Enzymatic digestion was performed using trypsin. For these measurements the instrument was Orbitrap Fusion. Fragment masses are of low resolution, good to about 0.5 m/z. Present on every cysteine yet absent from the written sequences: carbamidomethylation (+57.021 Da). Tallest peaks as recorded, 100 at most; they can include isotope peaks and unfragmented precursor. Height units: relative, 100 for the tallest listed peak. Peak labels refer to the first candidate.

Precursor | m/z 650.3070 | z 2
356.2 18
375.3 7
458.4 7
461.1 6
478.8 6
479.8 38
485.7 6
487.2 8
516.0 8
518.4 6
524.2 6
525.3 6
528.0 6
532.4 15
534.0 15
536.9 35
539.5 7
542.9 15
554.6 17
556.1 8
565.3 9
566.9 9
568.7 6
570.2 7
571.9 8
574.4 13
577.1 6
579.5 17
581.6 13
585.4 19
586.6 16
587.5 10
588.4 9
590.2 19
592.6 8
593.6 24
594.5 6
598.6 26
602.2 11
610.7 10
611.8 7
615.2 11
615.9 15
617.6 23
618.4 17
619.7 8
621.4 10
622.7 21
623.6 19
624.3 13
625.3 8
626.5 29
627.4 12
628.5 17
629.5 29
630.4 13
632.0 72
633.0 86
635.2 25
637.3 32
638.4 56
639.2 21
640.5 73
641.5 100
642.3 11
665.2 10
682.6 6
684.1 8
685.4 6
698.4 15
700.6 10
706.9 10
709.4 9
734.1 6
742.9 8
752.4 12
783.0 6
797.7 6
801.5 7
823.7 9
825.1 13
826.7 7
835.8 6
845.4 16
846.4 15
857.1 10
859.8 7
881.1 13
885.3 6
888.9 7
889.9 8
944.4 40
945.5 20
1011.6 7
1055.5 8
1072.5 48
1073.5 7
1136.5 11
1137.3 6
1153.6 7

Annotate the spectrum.
- y4, 570.2
- y5 +Q, 698.4
- y6 +M[Oxidation], 845.4
- y7 +V, 944.4
- y8 +Q, 1072.5
- y8^2+, 536.9
- b3 +NLQ, 356.2
- b5 +VM[Oxidation], 602.2
- b9, 1153.6
- y8-NH3, 1055.5
- b5-NH3, 585.4
- b9-NH3, 1136.5
- p-H2O^2+, 641.5
- y7 isotope, 945.5
- y8 isotope, 1073.5
- b9-NH3 isotope, 1137.3

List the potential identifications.
1. NLQVM[Oxidation]QEMYK (0.99)